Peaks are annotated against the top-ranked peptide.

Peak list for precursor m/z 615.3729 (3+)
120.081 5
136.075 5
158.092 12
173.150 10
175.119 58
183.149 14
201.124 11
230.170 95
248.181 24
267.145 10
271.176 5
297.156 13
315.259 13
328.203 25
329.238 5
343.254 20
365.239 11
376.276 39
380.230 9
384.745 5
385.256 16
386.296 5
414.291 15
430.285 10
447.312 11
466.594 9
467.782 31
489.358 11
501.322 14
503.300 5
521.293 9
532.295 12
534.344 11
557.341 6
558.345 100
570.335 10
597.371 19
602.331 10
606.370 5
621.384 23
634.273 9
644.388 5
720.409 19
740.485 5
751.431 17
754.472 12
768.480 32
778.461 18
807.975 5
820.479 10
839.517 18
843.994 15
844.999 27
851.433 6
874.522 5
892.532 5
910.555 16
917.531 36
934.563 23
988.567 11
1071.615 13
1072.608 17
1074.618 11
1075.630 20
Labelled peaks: 558.345 b4; 230.170 tag ion; 175.119 y1; 917.531 y8-NH3; 768.480 b6; 467.782 y8(2+); 934.563 y8; 621.384 y5-NH3; 343.254 b1; 839.517 b7; 751.431 y15(2+); 385.256 y3; 910.555 b8; 414.291 b2; 501.322 b3; 297.156 internal PAQ; 315.259 a1; 158.092 y1-NH3; 988.567 y9-NH3; 820.479 y7-NH3; 271.176 y2-NH3; 503.300 y9(2+); 740.485 a6; 386.296 a2
Assignment: [TMT6plex]-LASGPLAAPAQPRPLR (prob. 0.99)
Mods: a TMT 6/10/11-plex tag on the N-terminus; Theoretical neutral mass: 1843.0995 Da; Cleavages seen: 9 of 15; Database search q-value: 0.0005; Precursor neutral mass: 1843.097 Da; Order not shown by the fragments: P5-L6, P9-R13, P14-L15

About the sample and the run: Species sampled: Homo sapiens. Experimental condition: material: lung tissue; clinical group: never-smoker lung adenocarcinoma without EGFR or ALK alteration; extract: tryptic peptides, high-pH reversed-phase fraction, global proteome; fraction: 15. Digestion enzyme: trypsin. Measured on Q Exactive (HCD).